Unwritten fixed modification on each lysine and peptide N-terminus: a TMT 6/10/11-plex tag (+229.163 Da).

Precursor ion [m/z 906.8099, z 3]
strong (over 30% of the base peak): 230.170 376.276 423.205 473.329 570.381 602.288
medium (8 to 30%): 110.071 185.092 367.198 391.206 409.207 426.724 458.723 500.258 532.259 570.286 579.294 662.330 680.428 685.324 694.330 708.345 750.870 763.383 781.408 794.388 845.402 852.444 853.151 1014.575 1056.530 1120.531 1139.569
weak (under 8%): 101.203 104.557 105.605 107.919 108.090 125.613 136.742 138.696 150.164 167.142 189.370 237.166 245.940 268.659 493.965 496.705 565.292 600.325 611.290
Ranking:
1) M[Oxidation]ETTHAFGTPSISVSTQQPPK | 99%
Mods: oxidation on M1
Molecular formula: C113[13C]8H194N28[15N]2O38S
Monoisotopic mass: 2717.4100 Da
Explained intensity: 69%
Bonds covered: 11 of 20
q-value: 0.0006
From protein: LIM domain containing preferred translocation partner in lipoma (LPP, A0A8C0NRL7)
Position in protein: 23-43
Measured neutral mass: 2717.408 Da
Fragment matches:
ion	m/z
y3	570.38
y1	376.28
y2	473.33
b5²⁺	423.21
cleaved tag	230.17
b9-H2O²⁺	602.29
b6²⁺	458.72
y20³⁺	781.41
b6-CH4SO	852.44
b8-CH4SO	1056.53
b4	708.35
b7²⁺	532.26
b5	845.40
b8	1120.53
y7	1014.58
b11-H2O²⁺	694.33
b13-H2O²⁺	794.39
y4-H2O	680.43
immonium H	110.07
int(PS)	185.09
b12-H2O²⁺	750.87
b9²⁺	611.29
y2²⁺	237.17

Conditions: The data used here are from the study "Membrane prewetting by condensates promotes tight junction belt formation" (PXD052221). Taxonomy: Canis lupus familiaris. Time-resolved APEX2 proximity proteomics of ZO-1 in MDCK-II cells after a calcium switch, to follow how tight junction composition changes during belt assembly. Samples are compared with the calcium-depleted state (time zero) using TMT10plex labelling. Recorded for this sample: strain: MDCK-II. The enzyme used for digestion was trypsin. Acquired on Orbitrap Fusion Lumos.